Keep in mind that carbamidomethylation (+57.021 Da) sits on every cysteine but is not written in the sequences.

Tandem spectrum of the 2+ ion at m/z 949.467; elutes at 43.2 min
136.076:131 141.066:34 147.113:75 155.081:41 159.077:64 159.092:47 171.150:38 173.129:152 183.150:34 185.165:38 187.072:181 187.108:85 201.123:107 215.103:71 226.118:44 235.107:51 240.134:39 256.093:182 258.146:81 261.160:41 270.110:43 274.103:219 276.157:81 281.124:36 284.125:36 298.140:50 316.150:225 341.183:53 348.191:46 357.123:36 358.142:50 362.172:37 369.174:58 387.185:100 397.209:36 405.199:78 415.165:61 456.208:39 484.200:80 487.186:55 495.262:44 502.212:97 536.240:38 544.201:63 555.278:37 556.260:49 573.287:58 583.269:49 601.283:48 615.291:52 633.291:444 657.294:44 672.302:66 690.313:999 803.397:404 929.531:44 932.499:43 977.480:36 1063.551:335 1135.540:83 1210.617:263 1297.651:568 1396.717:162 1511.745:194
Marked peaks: 147.113 = y1+; 155.081 = internal-GP; 159.077 = a2+; 173.129 = internal-SL-CO; 187.072 = b2+; 187.108 = internal-VS; 201.123 = internal-SL; 215.103 = internal-DV; 235.107 = internal-SF; 256.093 = b3-H2O+; 258.146 = y2-H2O+; 261.160 = internal-FL; 274.103 = b3+; 276.157 = y2+; 298.140 = internal-SLD-H2O; 316.150 = internal-SLD; 348.191 = internal-SFL; 358.142 = internal-PME; 369.174 = b4-H2O+; 387.185 = b4+; 405.199 = y3+; 415.165 = internal-GPME; 484.200 = b5-H2O+; 487.186 = internal-PMEE; 495.262 = internal-SFLF; 502.212 = b5+; 536.240 = y4+; 573.287 = a6+; 583.269 = b6-H2O+; 601.283 = b6+; 633.291 = y5+; 672.302 = y6-H2O+; 690.313 = y6+; 803.397 = y7+; 1063.551 = y9+; 1210.617 = y10+; 1297.651 = y11+; 1396.717 = y12+; 1511.745 = y13+
Peptide candidates:
1) GESLDVSFLFLGPMEEK 99%
PTMs: none; Elemental formula: C86H132N18O28S; Cleavages seen: 14 of 16; Residues whose order the peaks leave open: G1-E2, L9-F10

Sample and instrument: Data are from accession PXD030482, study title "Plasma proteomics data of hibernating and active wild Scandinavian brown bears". The sample derives from Ursus arctos arctos. Sample conditions: material: blood plasma (EDTA); extract: 50K MWCO filter permeate. The peptides result from digestion with trypsin. Which instrument and fragmentation? Q Exactive HF and HCD.